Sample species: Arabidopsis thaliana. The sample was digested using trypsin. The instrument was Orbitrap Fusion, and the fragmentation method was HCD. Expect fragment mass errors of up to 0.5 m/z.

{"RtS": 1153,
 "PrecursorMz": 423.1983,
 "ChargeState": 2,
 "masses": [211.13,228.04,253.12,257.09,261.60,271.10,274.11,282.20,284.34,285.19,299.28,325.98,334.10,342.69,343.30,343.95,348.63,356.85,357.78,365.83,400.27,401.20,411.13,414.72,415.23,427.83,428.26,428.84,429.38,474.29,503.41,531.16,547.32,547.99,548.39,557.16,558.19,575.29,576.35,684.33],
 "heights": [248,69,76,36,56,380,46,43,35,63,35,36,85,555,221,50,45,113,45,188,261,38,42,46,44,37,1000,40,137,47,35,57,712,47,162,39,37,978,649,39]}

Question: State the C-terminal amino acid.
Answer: Aspartate, written D.

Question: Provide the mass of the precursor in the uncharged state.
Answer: 844.382 Da, i.e. (m/z − 1.00728) × 2.

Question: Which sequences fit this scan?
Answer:
- ARAEFHD	strong

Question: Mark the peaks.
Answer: b2-NH3 211.13 | y2-H2O 253.12 | y2 271.10 | y4++ 274.11 | b3-NH3 282.20 | b3 299.28 | b6++ 356.85 | a4 or y3-H2O 400.27 | b4-NH3 411.13 | b4 428.26 | y4 547.32 | b5 575.29 | a6 684.33